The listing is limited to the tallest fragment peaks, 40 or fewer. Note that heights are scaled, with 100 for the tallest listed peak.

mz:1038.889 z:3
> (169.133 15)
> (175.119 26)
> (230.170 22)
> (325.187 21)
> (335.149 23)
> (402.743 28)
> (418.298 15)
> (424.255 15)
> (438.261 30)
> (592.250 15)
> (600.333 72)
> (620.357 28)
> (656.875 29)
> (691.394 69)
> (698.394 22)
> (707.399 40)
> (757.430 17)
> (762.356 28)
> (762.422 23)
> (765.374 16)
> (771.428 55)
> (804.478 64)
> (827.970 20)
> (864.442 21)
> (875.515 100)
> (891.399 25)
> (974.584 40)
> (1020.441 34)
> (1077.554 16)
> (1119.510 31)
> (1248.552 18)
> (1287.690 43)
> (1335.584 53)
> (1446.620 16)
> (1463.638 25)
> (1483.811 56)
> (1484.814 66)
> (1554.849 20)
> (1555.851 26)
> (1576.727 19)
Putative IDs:
#1 [TMTpro]-LSDALAVEDDQVAPVPLNVVETSSSVR - near certain, 99%
PTMs: a TMTpro tag on the N-terminus; Formula: C128[13C]7H225N33[15N]2O48; Theoretical neutral mass: 3113.6417 Da; Cleavages seen: 13 of 26; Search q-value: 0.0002; Precursor neutral mass: 3113.645 Da; Order taken from the database: S2-D3, E8-V12, P14-V15, P16-L17, N18-V19, E21-V26
Peaks accounted for: {"y1+": 175.119, "internal PLN": 325.187, "b1+": 418.298, "internal VPLN": 424.255, "b3+": 620.357, "b4+": 691.394, "y7+": 765.374, "b5+": 804.478, "y8+": 864.442, "b6+": 875.515, "b7+": 974.584, "y10+": 1077.554, "y12+": 1287.690, "y14+": 1483.811, "y14+ iso1": 1484.814, "y15+": 1554.849, "y15+ iso1": 1555.851}
Probably mixed in: [TMTpro]-K[TMTpro]MESDLTQLQSEVEEAVQEC[Carbamidomethyl]R, 3+, precursor 1039.86. Ions: y2+ 335.149, y4+ 592.250, y6+ 762.356, y7+ 891.399, y8+ 1020.441, y9+ 1119.510, y10+ 1248.552, y11+ 1335.584, y12+ 1463.638, y13+ 1576.727

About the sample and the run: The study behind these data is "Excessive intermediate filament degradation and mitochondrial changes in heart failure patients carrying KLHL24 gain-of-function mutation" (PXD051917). Derived from Homo sapiens. The proteins were cleaved with trypsin. Data were collected with HCD fragmentation on Orbitrap Exploris 480.